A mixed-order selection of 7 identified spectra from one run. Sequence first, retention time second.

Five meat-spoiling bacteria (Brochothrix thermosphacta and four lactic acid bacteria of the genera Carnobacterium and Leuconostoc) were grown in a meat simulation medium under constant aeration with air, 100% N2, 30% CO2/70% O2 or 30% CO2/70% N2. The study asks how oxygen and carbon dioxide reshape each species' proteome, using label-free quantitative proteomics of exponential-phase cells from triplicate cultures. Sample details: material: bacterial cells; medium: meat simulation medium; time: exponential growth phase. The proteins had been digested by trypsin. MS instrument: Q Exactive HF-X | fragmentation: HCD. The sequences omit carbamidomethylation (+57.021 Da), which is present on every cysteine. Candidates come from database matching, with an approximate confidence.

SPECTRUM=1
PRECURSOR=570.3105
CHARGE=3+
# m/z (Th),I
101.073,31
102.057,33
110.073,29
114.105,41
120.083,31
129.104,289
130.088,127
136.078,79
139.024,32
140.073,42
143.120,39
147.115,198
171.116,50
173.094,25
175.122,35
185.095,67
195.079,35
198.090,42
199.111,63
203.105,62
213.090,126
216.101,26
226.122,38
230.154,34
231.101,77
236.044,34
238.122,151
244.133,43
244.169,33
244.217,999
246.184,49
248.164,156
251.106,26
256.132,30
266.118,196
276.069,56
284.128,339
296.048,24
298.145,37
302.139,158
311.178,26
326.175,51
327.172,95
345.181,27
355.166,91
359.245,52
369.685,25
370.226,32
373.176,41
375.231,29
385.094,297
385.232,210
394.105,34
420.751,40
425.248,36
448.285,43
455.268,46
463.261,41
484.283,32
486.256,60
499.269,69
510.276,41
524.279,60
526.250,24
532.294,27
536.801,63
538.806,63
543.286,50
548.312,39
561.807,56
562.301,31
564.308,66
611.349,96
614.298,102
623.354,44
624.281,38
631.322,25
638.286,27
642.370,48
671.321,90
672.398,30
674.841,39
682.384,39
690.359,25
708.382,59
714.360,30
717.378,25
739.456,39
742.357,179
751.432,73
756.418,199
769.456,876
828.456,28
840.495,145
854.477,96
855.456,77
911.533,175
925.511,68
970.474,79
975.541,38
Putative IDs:
#1 VRQDN(+0.98)GALDKYSITK 99%
Peaks accounted for: immonium Q = 101.07, b2-NH3²⁺ = 120.08, y1-H2O = 129.10, y1-NH3 = 130.09, immonium Y = 136.08, y1 = 147.12, y2-H2O = 230.15, y2 = 248.16, y6²⁺ = 370.23, y4 = 448.29, y8²⁺ = 484.28, b4 = 499.27, y10²⁺ = 548.31, parent-H2O³⁺ = 564.31, y5 = 611.35, b5 = 614.30, b11²⁺ = 631.32, b6 = 671.32, b12²⁺ = 674.84, a7 = 714.36, b7 = 742.36, y7 = 854.48, b9 = 970.47
RT (min): 33.4

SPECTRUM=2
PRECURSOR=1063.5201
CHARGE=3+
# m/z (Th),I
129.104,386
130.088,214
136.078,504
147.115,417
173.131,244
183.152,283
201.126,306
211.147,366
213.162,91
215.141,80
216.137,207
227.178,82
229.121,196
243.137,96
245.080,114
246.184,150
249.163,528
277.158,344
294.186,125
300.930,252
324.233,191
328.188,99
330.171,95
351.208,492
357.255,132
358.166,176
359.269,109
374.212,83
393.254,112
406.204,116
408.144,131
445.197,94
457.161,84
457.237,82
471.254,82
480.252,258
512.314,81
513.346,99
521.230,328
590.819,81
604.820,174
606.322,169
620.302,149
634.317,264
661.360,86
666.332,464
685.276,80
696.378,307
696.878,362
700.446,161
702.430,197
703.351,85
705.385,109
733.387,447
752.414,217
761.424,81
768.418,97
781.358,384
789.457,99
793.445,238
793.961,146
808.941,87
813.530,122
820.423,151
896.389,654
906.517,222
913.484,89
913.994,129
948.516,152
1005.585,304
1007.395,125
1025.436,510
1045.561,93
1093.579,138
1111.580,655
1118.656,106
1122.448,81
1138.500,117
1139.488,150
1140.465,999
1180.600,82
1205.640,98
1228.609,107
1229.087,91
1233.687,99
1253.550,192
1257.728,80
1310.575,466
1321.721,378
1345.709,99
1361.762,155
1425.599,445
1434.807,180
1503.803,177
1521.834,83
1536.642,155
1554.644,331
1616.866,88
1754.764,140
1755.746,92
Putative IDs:
#1 LYEDLVSKYPIISIEDGLDEN(+0.98)DWEGFK 99%
Peaks accounted for: y1-H2O = 129.10, y1-NH3 = 130.09, immonium Y = 136.08, y1 = 147.12, int(IS-CO) = 173.13, int(PI-CO) = 183.15, int(IS) = 201.13, int(PI) = 211.15, int(LV) = 213.16, int(IE-CO) = 215.14, int(SK) = 216.14, int(II) = 227.18, int(DL) = 229.12, int(IE) = 243.14, int(ED) = 245.08, a2 = 249.16, b2 = 277.16, y2 = 294.19, int(PII) = 324.23, int(SIE) = 330.17, y3 = 351.21, int(EDL) = 358.17, int(YPI) = 374.21, b3 = 406.20, int(YED) = 408.14, int(SIED) = 445.20, int(EDLV) = 457.24, y4 = 480.25, b4 = 521.23, b10²⁺ = 604.82, a5 = 606.32, b5 = 634.32, b11²⁺ = 661.36, y5 = 666.33, b6 = 733.39, b13-H2O²⁺ = 752.41, b13²⁺ = 761.42, y6 = 781.36, b7 = 820.42, y7 = 896.39, b8 = 948.52, y8 = 1025.44, b9-H2O = 1093.58, b9 = 1111.58, y9-H2O = 1122.45, y9 = 1140.47, y10 = 1253.55, y11 = 1310.58, b11 = 1321.72, y12 = 1425.60, b12 = 1434.81, b13 = 1521.83, y13-H2O = 1536.64, y13 = 1554.64, y15 = 1754.76
RT (min): 63.0

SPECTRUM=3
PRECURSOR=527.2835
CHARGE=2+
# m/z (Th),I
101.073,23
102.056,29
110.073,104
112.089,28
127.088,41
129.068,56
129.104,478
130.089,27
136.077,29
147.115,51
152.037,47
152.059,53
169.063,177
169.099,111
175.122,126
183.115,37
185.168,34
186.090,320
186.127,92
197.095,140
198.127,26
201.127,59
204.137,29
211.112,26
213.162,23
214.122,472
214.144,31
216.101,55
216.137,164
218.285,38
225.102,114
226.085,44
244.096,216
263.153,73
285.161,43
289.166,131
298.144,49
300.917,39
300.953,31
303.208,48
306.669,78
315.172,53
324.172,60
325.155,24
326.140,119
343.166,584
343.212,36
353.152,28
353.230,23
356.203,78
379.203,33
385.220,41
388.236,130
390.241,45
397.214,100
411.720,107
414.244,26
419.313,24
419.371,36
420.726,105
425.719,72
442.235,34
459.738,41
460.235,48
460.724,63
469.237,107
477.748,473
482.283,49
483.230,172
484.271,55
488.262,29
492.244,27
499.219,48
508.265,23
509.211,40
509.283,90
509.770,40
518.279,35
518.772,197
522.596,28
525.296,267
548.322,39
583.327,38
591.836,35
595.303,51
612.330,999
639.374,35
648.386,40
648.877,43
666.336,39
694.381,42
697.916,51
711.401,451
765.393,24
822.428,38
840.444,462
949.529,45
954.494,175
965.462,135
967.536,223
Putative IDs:
#1 VNEVSHVNR 99%
Peaks accounted for: immonium E = 102.06, immonium H = 110.07, immonium R-NH3 = 112.09, y1 = 175.12, a2 = 186.13, b2-NH3 = 197.10, b2 = 214.12, int(NE-CO) = 216.10, int(SH) = 225.10, int(NE-H2O) = 226.09, int(NE) = 244.10, y4²⁺ = 263.15, y2 = 289.17, y5²⁺ = 306.67, a3 = 315.17, int(VSH) = 324.17, b3-H2O = 325.16, b3-NH3 = 326.14, b3 = 343.17, y6²⁺ = 356.20, y3 = 388.24, y7-H2O²⁺ = 411.72, a4 = 414.24, y7²⁺ = 420.73, b4 = 442.24, y8-NH3²⁺ = 469.24, y8²⁺ = 477.75, y4-NH3 = 508.27, parent-H2O²⁺ = 518.28, parent-NH3²⁺ = 518.77, y4 = 525.30, y5-NH3 = 595.30, y5 = 612.33, b6 = 666.34, y6 = 711.40, b7 = 765.39, y7-H2O = 822.43, y7 = 840.44, y8 = 954.49
RT (min): 26.5

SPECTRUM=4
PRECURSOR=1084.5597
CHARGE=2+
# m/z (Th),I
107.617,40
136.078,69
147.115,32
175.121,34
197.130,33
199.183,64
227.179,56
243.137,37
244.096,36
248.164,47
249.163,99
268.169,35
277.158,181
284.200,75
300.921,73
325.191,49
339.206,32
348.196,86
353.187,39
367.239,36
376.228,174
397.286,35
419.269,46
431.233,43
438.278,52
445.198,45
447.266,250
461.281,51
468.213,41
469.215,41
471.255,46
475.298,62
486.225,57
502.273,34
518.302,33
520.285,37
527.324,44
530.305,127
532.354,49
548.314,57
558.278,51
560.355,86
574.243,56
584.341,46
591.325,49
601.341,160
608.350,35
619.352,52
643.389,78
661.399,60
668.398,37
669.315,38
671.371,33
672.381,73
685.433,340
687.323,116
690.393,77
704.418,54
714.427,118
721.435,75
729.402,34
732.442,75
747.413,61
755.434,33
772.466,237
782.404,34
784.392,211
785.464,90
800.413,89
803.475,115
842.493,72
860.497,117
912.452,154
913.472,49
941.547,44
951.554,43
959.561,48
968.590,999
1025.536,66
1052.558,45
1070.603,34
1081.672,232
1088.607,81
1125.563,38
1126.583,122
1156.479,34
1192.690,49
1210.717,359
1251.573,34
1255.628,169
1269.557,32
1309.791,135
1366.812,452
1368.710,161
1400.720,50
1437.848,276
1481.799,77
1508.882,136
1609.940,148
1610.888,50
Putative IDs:
#1 ILEDSEIIETIQPYFMAR 99%
Peaks accounted for: immonium Y = 136.08, y1 = 175.12, a2 = 199.18, b2 = 227.18, b4 = 471.26, b5 = 558.28, b6-H2O = 669.32, b6 = 687.32, b7-H2O = 782.40, y6 = 784.39, b7 = 800.41, y7 = 912.45, y8 = 1025.54, b10-H2O = 1125.56, y9 = 1126.58, y10 = 1255.63, y11 = 1368.71, b13 = 1481.80
RT (min): 64.6

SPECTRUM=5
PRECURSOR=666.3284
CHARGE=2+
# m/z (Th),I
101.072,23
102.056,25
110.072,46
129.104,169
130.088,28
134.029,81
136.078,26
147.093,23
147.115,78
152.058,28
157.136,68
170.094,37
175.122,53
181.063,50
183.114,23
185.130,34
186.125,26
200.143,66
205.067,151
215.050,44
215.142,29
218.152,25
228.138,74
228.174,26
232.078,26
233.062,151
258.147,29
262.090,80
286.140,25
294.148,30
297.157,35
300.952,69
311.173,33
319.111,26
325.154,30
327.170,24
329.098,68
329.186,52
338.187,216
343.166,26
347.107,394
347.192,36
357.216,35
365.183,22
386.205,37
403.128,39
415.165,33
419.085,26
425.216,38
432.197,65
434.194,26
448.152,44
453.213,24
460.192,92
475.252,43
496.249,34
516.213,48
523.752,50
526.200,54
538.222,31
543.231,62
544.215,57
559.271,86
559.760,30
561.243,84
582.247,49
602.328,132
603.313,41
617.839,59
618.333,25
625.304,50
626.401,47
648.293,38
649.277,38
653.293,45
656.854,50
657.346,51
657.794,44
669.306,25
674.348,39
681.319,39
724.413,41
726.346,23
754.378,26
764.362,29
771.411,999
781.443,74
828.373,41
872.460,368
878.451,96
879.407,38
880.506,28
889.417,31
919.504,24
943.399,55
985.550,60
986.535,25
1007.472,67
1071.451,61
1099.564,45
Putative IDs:
#1 CAN(+0.98)LTPAQQAEK 95%
Peaks accounted for: immonium Q = 101.07, immonium E = 102.06, y1-H2O = 129.10, y1-NH3 = 130.09, y1 = 147.12, int(LT) = 215.14, b2 = 232.08, y2-H2O = 258.15, int(PAQ) = 297.16, a3 = 319.11, b3-H2O = 329.10, y3-H2O = 329.19, b3 = 347.11, y3 = 347.19, y7²⁺ = 386.21, a4 = 432.20, b4 = 460.19, y4 = 475.25, b5-H2O = 543.23, b5-NH3 = 544.22, b5 = 561.24, y5 = 603.31, int(PAQQAE) = 625.30, parent-NH3²⁺ = 657.79, y6 = 674.35, y7-NH3 = 754.38, y7 = 771.41, y8 = 872.46, y9 = 985.55
RT (min): 29.9

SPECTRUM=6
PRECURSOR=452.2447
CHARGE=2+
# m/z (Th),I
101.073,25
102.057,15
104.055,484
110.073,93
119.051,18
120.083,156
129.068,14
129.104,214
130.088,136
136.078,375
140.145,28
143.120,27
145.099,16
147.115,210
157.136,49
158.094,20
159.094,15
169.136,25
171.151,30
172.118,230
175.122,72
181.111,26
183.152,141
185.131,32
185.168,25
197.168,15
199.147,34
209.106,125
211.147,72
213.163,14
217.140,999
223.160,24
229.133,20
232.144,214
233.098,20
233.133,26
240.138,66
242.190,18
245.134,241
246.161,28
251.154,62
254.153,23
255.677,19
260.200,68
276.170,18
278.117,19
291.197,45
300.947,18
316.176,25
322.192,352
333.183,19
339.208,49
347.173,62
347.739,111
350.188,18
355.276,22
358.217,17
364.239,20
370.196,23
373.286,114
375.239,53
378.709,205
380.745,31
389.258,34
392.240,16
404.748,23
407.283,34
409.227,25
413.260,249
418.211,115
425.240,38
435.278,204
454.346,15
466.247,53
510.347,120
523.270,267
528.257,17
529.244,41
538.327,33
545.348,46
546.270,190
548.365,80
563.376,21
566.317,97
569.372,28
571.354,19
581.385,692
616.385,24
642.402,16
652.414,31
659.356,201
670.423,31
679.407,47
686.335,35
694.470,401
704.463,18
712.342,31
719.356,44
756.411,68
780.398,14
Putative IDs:
#1 FPLQAN(+0.98)GR 99%
Peaks accounted for: immonium Q = 101.07, immonium F = 120.08, y1-NH3 = 158.09, y1 = 175.12, a2 = 217.14, y2 = 232.14, b2 = 245.13, y3 = 347.17, b3 = 358.22, y7-NH3²⁺ = 370.20, y7²⁺ = 378.71, y4 = 418.21, y5-NH3 = 529.24, y5 = 546.27, y6 = 659.36, b7-NH3 = 712.34, y7 = 756.41
RT (min): 37.0

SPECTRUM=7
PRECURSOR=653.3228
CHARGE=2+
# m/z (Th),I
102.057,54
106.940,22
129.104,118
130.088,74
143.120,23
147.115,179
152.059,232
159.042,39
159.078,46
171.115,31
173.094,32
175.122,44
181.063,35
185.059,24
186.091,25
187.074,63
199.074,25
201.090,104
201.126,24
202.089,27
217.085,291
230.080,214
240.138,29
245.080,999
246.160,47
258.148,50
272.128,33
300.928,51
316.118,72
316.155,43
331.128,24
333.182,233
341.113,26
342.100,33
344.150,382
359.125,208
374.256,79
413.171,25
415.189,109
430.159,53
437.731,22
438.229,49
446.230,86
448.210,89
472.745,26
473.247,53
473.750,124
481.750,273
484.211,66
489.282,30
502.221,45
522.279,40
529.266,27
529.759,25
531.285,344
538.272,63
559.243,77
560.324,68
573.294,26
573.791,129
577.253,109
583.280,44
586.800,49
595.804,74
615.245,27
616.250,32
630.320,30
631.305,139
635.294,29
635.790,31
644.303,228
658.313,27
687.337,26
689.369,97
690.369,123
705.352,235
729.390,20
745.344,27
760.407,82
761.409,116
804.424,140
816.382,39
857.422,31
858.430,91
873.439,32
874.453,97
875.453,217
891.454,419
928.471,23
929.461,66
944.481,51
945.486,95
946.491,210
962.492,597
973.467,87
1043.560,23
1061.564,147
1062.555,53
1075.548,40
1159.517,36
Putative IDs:
#1 N(+0.98)EVASVKEDGEK 99%
Peaks accounted for: immonium E = 102.06, y1-H2O = 129.10, y1-NH3 = 130.09, int(VA-CO) = 143.12, y1 = 147.12, int(AS) = 159.08, int(VA) = 171.12, int(GE) = 187.07, a2 = 217.09, b2 = 245.08, y2-H2O = 258.15, a3 = 316.16, y3 = 333.18, b3 = 344.15, b4 = 415.19, y8²⁺ = 446.23, y4 = 448.21, y9-H2O²⁺ = 472.75, y9²⁺ = 481.75, b5-H2O = 484.21, b5 = 502.22, y10-H2O²⁺ = 522.28, y10²⁺ = 531.29, y5-H2O = 559.24, y5 = 577.25, b6-H2O = 583.28, y11-H2O²⁺ = 586.80, y11²⁺ = 595.80, y6-H2O = 687.34, y6 = 705.35, b7 = 729.39, y7 = 804.42, b8 = 858.43, y8-H2O = 873.44, y8 = 891.45, y9-H2O = 944.48, y9 = 962.49, b9 = 973.47, y10-H2O = 1043.56, y10 = 1061.56, b11 = 1159.52
RT (min): 25.7